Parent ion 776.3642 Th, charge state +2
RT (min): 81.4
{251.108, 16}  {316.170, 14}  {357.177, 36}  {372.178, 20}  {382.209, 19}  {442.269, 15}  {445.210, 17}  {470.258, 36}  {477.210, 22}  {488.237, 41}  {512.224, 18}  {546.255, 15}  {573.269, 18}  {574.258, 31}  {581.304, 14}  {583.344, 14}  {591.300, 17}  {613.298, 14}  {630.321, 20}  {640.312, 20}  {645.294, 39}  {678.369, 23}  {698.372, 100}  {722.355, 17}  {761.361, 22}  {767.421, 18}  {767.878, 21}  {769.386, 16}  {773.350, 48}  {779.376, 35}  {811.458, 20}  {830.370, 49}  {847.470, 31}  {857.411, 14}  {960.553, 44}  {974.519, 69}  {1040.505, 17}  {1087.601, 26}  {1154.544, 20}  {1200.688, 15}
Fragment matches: 251.108 -> y2; 316.170 -> b3; 372.178 -> int(LEE); 382.209 -> int(GPIN); 445.210 -> b4; 512.224 -> y4; 574.258 -> b5; 645.294 -> b6; 722.355 -> y6; 761.361 -> y7-H2O; 773.350 -> b7; 779.376 -> y7; 830.370 -> b8; 1040.505 -> b10; 1154.544 -> b11
Best match: AMLEEAQGPINFTM, 0.99
Calculated mass: 1550.7109 Da
Precursor error: +1.9 ppm
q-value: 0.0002
Order taken from the database: A1-L3, P9-I10, T13-M14

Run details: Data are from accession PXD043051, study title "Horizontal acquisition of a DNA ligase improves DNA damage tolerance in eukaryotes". Material from Adineta vaga was analysed. Soluble protein extraction by Dounce lysis, dialysis, FASP tryptic digestion, nanoUHPLC (C18 25 cm) on timsTOF Pro (Bruker) nanoLC-MS/MS. Proteins were cut into peptides with trypsin. Mass spectrometer used: timsTOF Pro.